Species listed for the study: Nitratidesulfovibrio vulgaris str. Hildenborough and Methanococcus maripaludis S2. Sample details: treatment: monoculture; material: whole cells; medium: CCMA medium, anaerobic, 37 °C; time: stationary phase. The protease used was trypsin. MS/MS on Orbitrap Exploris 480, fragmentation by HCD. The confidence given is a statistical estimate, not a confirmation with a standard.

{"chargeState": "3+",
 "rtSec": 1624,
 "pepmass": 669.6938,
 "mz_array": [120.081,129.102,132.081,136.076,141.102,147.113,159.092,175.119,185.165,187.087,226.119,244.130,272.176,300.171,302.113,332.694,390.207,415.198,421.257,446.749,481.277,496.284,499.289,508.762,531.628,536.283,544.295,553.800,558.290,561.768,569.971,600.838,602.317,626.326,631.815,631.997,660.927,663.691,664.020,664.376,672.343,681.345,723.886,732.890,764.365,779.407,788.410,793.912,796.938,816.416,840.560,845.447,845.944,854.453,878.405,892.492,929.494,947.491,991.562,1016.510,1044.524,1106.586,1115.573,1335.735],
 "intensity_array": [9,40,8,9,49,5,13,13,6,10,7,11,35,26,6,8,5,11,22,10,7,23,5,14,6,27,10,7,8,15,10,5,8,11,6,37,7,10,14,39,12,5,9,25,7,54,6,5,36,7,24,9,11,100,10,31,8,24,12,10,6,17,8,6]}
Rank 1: LWDKETKDVLDKDVFR
Confidence: 99%
Alternative assignments: -
PTMs: none | Explained intensity: 72% | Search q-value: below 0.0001 | From protein: Phosphoribosylaminoimidazole-succinocarboxamide synthase (purC, Q6LZT3) | Location: 210-225 | Taxon: Methanococcus maripaludis | Residues the ladder does not order: T6-K7, V14-F15
Fragment assignments: y1 (175.119), y3 (421.257), y4 (536.283), y5 (664.376), y5^2+ (332.694), y6 (779.407), y6^2+ (390.207), y7 (892.492), y7^2+ (446.749), y8 (991.562), y8^2+ (496.284), y9 (1106.586), y9^2+ (553.800), y11 (1335.735), y12^2+ (732.890), y13^2+ (796.938), y13^3+ (531.628), y14^2+ (854.453), y14^3+ (569.971), y15^2+ (947.491), y15^3+ (631.997), b2 (300.171), b3 (415.198), b5 (672.343), b8 (1016.510), b8^2+ (508.762), b9 (1115.573), b9^2+ (558.290), b13^2+ (793.912), y12-H2O^2+ (723.886), y14-H2O^2+ (845.447), y14-NH3^2+ (845.944), a2 (272.176), p-H2O^3+ (663.691), p-NH3^3+ (664.020), int. DK (244.130), int. WD (302.113), F immonium (120.081), W immonium (159.092)